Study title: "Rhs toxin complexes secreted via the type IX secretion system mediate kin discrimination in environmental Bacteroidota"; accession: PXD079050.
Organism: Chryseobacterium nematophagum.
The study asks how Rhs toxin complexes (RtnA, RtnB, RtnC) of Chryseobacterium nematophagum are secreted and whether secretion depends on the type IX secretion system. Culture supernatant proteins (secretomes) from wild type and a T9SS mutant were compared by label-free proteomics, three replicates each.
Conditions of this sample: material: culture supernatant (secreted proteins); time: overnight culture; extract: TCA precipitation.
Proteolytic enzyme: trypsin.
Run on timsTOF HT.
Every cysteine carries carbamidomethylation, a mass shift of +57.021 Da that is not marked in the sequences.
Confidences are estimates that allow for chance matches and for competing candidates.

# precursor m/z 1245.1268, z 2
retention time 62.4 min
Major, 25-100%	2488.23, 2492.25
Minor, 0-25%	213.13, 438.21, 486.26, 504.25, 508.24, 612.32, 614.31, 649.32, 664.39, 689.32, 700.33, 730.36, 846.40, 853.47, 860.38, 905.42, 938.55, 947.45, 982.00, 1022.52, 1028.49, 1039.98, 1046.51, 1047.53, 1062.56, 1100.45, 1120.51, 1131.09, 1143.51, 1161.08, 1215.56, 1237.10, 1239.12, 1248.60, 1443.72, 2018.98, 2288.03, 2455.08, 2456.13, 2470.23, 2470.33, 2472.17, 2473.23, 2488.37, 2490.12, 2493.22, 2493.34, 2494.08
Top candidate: IGGVENFETVPILGSAEQYFYR
ID confidence: low, 60%
Not ruled out: anything else - low, 40%
Ions assigned: [(700.33, "b7-NH3"), (846.40, "b8"), (905.42, "y6"), (947.45, "b9"), (1028.49, "b10-H2O"), (1046.51, "b10"), (1120.51, "y9"), (1443.72, "y12")]